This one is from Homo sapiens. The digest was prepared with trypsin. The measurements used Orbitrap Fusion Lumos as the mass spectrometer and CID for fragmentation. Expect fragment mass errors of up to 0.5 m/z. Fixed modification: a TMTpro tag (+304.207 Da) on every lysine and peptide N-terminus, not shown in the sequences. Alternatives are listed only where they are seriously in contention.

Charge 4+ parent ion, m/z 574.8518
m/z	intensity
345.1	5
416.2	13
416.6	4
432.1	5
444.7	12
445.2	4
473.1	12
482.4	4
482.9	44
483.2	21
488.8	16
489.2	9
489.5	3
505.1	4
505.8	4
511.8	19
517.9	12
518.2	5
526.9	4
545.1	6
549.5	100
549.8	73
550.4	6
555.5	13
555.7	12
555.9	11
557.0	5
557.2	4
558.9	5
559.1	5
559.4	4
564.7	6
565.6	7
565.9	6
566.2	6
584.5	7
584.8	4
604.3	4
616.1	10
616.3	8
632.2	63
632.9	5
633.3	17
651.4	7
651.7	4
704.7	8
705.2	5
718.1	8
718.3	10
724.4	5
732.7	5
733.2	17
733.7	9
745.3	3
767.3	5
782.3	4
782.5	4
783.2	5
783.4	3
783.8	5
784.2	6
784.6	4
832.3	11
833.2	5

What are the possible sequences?
  SLVNLGGSKSISISVAR 0.99

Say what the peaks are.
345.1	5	y3
416.2	13	unknown
416.6	4	unknown
432.1	5	y4
444.7	12	unknown
445.2	4	unknown
473.1	12	unknown
482.4	4	unknown
482.9	44	unknown
483.2	21	unknown
488.8	16	unknown
489.2	9	unknown
489.5	3	unknown
505.1	4	b2
505.8	4	unknown
511.8	19	unknown
517.9	12	unknown
518.2	5	unknown
526.9	4	unknown
545.1	6	y5
549.5	100	unknown
549.8	73	unknown
550.4	6	unknown
555.5	13	unknown
555.7	12	unknown
555.9	11	unknown
557.0	5	unknown
557.2	4	unknown
558.9	5	unknown
559.1	5	unknown
559.4	4	unknown
564.7	6	unknown
565.6	7	unknown
565.9	6	unknown
566.2	6	unknown
584.5	7	unknown
584.8	4	unknown
604.3	4	b3
616.1	10	unknown
616.3	8	unknown
632.2	63	y6
632.9	5	unknown
633.3	17	unknown
651.4	7	unknown
651.7	4	unknown
704.7	8	unknown
705.2	5	unknown
718.1	8	unknown
718.3	10	b4
724.4	5	unknown
732.7	5	unknown
733.2	17	unknown
733.7	9	y12^2
745.3	3	y7
767.3	5	unknown
782.3	4	unknown
782.5	4	unknown
783.2	5	unknown
783.4	3	unknown
783.8	5	unknown
784.2	6	unknown
784.6	4	unknown
832.3	11	y8
833.2	5	y8+i

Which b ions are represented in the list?
b2, b3 and b4.

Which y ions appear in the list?
y3, y4, y5, y6, y7, y8 and y12.

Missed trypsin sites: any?
1, C-terminal to K9.

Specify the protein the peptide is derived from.
Keratin, type II cytoskeletal 1 (KRT1, P04264), residues 66 to 82.